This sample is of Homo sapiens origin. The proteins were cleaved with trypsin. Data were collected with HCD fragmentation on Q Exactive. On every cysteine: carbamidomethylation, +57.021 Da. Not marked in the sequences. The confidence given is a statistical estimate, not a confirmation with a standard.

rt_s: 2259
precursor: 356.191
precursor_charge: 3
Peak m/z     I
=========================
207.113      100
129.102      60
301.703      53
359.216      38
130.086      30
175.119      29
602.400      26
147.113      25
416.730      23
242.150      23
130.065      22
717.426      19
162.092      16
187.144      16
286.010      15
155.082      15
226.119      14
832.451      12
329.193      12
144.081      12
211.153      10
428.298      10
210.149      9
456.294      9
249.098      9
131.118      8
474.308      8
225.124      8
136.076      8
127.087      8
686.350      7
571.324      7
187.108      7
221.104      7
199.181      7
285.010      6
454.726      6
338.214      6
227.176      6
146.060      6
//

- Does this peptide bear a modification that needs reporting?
  Yes. Modification entry: deamidation on N4.

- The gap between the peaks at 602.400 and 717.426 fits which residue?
  Gap: 115.026 | Match: asparagine (N) with deamidation | Residue mass: 115.027

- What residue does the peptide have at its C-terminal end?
  It is lysine (K).

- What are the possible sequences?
  1. SFDN[Deamidated]VRSLK (99%)

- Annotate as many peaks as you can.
  129.102 (y1-H2O+) | 130.086 (y1-NH3+) | 147.113 (y1+) | 207.113 (a2+) | 301.703 (y5++) | 359.216 (y6++) | 416.730 (y7++) | 456.294 (int(VRSL)) | 602.400 (y5+) | 717.426 (y6+) | 832.451 (y7+)

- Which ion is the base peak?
  The identity of the m/z 207.113 peak is a2+: the first 2 residues (SF), charge 1+, minus CO.

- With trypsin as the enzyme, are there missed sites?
  1, namely after R6.